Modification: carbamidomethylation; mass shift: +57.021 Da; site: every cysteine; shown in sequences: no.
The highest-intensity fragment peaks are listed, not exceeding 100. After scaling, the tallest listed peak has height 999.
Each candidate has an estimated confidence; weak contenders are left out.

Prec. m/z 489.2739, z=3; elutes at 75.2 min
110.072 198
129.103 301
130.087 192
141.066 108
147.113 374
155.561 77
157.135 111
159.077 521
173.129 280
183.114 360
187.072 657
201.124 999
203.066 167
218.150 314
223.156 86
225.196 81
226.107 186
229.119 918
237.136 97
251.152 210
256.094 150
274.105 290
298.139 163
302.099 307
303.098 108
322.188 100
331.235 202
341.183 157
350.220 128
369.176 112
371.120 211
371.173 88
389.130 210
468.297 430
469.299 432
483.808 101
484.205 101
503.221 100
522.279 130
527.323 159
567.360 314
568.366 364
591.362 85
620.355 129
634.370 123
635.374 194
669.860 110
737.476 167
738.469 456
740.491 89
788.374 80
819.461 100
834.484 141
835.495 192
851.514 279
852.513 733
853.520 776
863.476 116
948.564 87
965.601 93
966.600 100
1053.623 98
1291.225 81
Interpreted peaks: 147.11 = y1 +K, 218.15 = y2 +A, 331.24 = y3 +L, 468.30 = y4 +H, 567.36 = y5 +V, 737.48 = y7 +GL, 851.51 = y8 +N, 229.12 = b2 +LD, 129.10 = y1-H2O, 130.09 = y1-NH3, 834.48 = y8-NH3, 484.21 = b5-H2O, 201.12 = a2, 256.09 = int(ADS-H2O), 274.11 = int(ADS), 302.10 = int(DAD), 322.19 = int(HLA), 350.22 = int(LVH), 389.13 = int(DADS), 110.07 = H immonium
Ranked matches:
1. LDADSLNGLVHLAK | 0.99
Modified residues: none
Elemental formula: C64H108N18O21
Calculated monoisotopic mass: 1464.7936 Da
Precursor error: +4.2 ppm
Bond coverage: 8 of 13
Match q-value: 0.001
Protein match: Decorin (DCN, A0A6J0S9P1)
Protein positions: 234-247
Observed mass: 1464.800 Da

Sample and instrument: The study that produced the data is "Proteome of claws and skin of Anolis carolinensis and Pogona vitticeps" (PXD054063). The study's record names Anolis carolinensis and Pogona vitticeps. The study tests whether genes linked to claws (hair keratin homologs and epidermal differentiation complex genes EDYM1 and EDCCs) are expressed as proteins in lizard claws. Claws or claw-bearing toes and skin of the green anole and bearded dragon were compared by shotgun proteomics. Experimental condition: material: back skin. Cleaved with trypsin. Measured on Orbitrap Exploris 480 (HCD).